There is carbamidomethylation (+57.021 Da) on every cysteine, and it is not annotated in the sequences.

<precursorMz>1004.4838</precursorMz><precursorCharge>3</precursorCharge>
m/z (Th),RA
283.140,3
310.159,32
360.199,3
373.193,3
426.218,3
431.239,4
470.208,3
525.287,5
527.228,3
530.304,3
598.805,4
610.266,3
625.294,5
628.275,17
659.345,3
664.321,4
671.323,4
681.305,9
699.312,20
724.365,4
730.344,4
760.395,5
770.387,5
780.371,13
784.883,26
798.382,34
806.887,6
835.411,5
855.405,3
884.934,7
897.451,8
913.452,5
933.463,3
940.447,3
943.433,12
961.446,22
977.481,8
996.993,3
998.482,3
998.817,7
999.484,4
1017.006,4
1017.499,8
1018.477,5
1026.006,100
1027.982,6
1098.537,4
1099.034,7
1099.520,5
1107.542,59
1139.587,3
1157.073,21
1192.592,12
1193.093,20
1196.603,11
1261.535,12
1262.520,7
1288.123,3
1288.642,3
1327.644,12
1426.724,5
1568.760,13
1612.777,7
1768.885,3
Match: TGDK[+226.0776]AVYPGQGVGEVMGIEHTEVAGQR 90%
Mods: biotinylation on K4 | Chemical formula: C128H203N37O43S2 | Calculated monoisotopic mass: 3010.4277 Da | Share of listed intensity explained: 77% | Observed mass: 3010.430 Da
Interpreted peaks:
y3	360.20
y4	431.24
y5	530.30
y6	659.35
y7	760.40
y8	897.45
y10	1139.59
y11	1196.60
y11++	598.81
y12	1327.64
y12++	664.32
y13	1426.72
y15	1612.78
y15++	806.89
y17	1768.89
y17++	884.93
y19++	977.48
y20++	1026.01
y21++	1107.54
y22++	1157.07
y23++	1192.59
y24+++	913.45
b4	628.28
b5	699.31
b6	798.38
b7	961.45
y18-NH3++	940.45
y20-H2O++	1017.01
y20-NH3++	1017.50
y21-H2O++	1098.54
y21-NH3++	1099.03
b4-H2O	610.27
b5-H2O	681.31
b6-H2O	780.37
b7-H2O	943.43
a5	671.32
a6	770.39
precursor-H2O+++	998.48
precursor-NH3+++	998.82
int. PGQ	283.14
int. K[+226.0776]A	426.22
int. DK[+226.0776]	470.21
int. K[+226.0776]AV	525.29
int. GDK[+226.0776]	527.23
y23++ isotope	1193.09

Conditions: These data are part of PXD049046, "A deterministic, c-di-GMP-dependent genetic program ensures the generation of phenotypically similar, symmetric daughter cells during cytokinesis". The material is from Myxococcus xanthus. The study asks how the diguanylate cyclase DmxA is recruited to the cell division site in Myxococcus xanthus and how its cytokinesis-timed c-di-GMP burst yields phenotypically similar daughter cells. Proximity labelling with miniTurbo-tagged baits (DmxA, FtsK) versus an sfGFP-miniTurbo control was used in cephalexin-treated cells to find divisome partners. Sample conditions: material: cells; treatment: biotin 100 µM and cephalexin 35 µg/ml; time: 4 h; medium: 1% CTT liquid medium; extract: streptavidin enrichment of biotinylated proteins, on-bead tryptic digest. The peptides come from proteins digested with trypsin. Recorded with HCD fragmentation (instrument: Orbitrap Exploris 480).